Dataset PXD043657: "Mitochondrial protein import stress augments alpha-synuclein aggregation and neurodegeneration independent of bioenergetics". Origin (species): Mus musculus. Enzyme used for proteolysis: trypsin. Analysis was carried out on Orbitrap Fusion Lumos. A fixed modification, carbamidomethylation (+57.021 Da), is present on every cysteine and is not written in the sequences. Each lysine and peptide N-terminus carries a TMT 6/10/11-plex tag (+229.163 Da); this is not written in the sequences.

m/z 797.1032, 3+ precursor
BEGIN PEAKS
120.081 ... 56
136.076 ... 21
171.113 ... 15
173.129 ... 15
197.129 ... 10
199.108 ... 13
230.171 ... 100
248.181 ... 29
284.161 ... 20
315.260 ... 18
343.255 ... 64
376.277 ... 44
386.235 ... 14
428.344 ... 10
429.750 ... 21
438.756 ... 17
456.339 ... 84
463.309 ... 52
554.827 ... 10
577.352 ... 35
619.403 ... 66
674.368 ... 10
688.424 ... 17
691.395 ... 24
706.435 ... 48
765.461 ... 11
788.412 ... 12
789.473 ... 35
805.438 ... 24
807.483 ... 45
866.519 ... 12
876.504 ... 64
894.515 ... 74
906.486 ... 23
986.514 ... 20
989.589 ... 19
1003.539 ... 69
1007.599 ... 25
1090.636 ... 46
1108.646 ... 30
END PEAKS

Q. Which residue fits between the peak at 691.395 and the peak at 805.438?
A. A difference of 114.043 is observed; it matches asparagine (N), residue mass 114.043.

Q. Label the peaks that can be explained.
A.
m/z 120.08: imm. F
m/z 136.08: imm. Y
m/z 171.11: int(PT-CO)
m/z 199.11: int(PT)
m/z 230.17: cleaved tag
m/z 315.26: a1
m/z 343.26: b1
m/z 376.28: y1
m/z 428.34: a2
m/z 456.34: b2
m/z 463.31: y2
m/z 577.35: y3
m/z 619.40: b3
m/z 674.37: y4-NH3
m/z 688.42: b4-H2O
m/z 691.40: y4
m/z 706.44: b4
m/z 788.41: y5-NH3
m/z 789.47: b5-H2O
m/z 805.44: y5
m/z 807.48: b5
m/z 866.52: a6
m/z 876.50: b6-H2O
m/z 894.52: b6
m/z 906.49: y6
m/z 986.51: y7-NH3
m/z 989.59: b7-H2O
m/z 1003.54: y7
m/z 1007.60: b7
m/z 1090.64: b8-H2O
m/z 1108.65: b8

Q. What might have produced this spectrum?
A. {"LIYSTSLTMFPTNNNSK": 0.99}

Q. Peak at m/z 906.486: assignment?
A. m/z 906.486 represents y6, namely the last 6 residues (TNNNSK), charge 1+.

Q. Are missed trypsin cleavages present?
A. There are none.

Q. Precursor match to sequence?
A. That is an error of +4.7 ppm, since the calculated m/z is 797.0994.